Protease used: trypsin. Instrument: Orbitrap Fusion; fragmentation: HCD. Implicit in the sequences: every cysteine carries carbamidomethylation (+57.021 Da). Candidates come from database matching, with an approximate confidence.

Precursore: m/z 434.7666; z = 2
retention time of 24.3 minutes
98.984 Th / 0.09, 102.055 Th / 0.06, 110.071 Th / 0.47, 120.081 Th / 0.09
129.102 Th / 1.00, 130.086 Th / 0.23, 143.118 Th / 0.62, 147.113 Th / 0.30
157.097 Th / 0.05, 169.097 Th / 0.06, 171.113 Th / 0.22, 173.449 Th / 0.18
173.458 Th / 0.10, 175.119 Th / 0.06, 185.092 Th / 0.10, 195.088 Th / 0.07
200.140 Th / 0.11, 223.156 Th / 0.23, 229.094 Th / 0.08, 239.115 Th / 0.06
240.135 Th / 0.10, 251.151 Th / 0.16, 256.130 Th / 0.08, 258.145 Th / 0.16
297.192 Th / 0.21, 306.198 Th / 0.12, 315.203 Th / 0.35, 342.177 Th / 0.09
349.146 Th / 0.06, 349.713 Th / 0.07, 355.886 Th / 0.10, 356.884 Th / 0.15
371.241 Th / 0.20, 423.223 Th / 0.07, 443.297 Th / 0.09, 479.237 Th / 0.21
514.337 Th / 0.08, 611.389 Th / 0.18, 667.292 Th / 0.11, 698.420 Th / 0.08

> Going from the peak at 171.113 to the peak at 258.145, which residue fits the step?
That is a gap of 87.032, so it matches serine (S) (residue mass 87.032).

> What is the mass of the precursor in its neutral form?
867.519 Da, calculated as (m/z − 1.00728) × 2.

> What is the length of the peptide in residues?
A total of 9 residues.

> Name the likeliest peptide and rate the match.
{"GISPAKPAK": "secure"}

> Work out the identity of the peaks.
  129.10 y1-H2O
  130.09 y1-NH3
  143.12 a2
  147.11 y1
  171.11 b2
  200.14 y2-H2O
  240.14 b3-H2O
  256.13 internal SPA
  258.15 b3
  297.19 y3-H2O
  306.20 y6++
  315.20 y3
  349.71 y7++
  443.30 y4
  514.34 y5
  611.39 y6
  698.42 y7